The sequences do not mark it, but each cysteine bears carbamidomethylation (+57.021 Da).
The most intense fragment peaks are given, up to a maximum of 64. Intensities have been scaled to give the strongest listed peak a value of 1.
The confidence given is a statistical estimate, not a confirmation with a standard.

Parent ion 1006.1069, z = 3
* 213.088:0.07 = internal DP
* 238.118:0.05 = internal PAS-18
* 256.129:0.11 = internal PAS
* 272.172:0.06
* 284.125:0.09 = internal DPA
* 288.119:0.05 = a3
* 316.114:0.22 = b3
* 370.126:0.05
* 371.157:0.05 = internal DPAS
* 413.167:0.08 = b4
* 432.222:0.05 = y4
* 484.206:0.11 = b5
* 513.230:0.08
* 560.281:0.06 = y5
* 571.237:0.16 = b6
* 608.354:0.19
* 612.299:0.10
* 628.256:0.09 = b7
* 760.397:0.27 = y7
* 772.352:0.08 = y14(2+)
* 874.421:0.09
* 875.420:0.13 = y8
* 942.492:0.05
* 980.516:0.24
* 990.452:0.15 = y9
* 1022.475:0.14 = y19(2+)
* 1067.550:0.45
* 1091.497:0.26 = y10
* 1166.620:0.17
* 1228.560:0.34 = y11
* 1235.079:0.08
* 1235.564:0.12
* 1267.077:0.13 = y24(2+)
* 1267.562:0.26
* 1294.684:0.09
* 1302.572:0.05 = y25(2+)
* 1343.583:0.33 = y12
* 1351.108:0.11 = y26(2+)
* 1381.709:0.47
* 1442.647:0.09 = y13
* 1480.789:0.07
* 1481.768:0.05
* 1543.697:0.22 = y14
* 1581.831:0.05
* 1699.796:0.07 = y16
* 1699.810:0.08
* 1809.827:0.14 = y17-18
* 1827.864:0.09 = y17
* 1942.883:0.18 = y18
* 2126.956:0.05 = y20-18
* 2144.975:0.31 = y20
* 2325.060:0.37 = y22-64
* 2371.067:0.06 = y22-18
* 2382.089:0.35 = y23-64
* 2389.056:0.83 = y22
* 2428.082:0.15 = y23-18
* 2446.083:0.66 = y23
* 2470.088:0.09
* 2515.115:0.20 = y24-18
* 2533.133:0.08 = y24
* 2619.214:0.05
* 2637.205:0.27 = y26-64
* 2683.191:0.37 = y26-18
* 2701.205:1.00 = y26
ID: AEDPASGPM(ox)TTDQGVTVDHTDDSLQAGER
Probability: 98%
Formula: C120H190N36O53S; Calculated monoisotopic mass: 3015.3000 Da; Explained intensity: 75%; Backbone bonds with an ion: 20 of 28; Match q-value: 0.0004; Protein: Catalase (katE, A0ABY3ZCM1); Protein positions: 14-42; Taxon: Streptomyces rimosus; Order not shown by the fragments: A1-D3, P8-M9, G14-V15, S23-L24, A26-R29

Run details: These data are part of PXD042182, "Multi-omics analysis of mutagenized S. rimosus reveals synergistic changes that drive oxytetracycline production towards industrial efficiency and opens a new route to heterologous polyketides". The sample was obtained from Streptomyces rimosus subsp. rimosus. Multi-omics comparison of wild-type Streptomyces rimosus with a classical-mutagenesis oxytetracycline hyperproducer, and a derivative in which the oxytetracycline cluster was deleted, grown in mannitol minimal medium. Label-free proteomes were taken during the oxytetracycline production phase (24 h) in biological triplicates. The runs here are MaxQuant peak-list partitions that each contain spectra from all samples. Sample details: material: cells. Protease for the digest: trypsin. The measurements were made on Q Exactive HF. Charge deconvolution was applied to those fragments whose charge was readable.